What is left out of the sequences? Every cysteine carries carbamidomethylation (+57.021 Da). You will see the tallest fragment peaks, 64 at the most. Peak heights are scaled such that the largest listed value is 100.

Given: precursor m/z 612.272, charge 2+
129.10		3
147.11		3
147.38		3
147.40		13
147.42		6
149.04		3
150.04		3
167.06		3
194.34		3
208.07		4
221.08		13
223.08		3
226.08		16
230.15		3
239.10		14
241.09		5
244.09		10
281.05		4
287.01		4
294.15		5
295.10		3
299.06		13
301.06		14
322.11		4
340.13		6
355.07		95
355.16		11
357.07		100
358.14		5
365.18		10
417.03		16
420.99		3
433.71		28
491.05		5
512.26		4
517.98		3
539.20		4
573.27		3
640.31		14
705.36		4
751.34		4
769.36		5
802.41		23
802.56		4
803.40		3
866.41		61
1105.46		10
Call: ENNPEQFAM(ox)K (0.99)
Bonds covered: 8 of 9
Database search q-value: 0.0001
Observed mass: 1222.529 Da
Residues the ladder does not order: E1-N2
Fragment annotation:
129.10		3 (y1-H2O)
147.11		3 (y1)
147.38		3 (?)
147.40		13 (?)
147.42		6 (?)
149.04		3 (?)
150.04		3 (?)
167.06		3 (?)
194.34		3 (?)
208.07		4 (?)
221.08		13 (?)
223.08		3 (?)
226.08		16 (b2-H2O)
230.15		3 (y2-CH4SO)
239.10		14 (?)
241.09		5 (?)
244.09		10 (b2)
281.05		4 (?)
287.01		4 (?)
294.15		5 (y2)
295.10		3 (?)
299.06		13 (?)
301.06		14 (?)
322.11		4 (?)
340.13		6 (b3-H2O)
355.07		95 (?)
355.16		11 (?)
357.07		100 (?)
358.14		5 (b3)
365.18		10 (y3)
417.03		16 (?)
420.99		3 (?)
433.71		28 (y7++)
491.05		5 (?)
512.26		4 (y4)
517.98		3 (?)
539.20		4 (?)
573.27		3 (internal-PEQFA)
640.31		14 (y5)
705.36		4 (y6-CH4SO)
751.34		4 (y6-H2O)
769.36		5 (y6)
802.41		23 (y7-CH4SO)
802.56		4 (?)
803.40		3 (?)
866.41		61 (y7)
1105.46		10 (?)

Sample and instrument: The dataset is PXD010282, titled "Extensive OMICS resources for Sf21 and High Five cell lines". Organisms in this study: Spodoptera frugiperda and Trichoplusia ni. Sample conditions: strain: High Five; material: cells; extract: tryptic peptides, high pH reversed-phase prefractionated; method: MaxQuant Andromeda peak list, HCD FTMS. Digestion was done with trypsin. Fragments with a clear isotope pattern were recalculated as singly charged ions.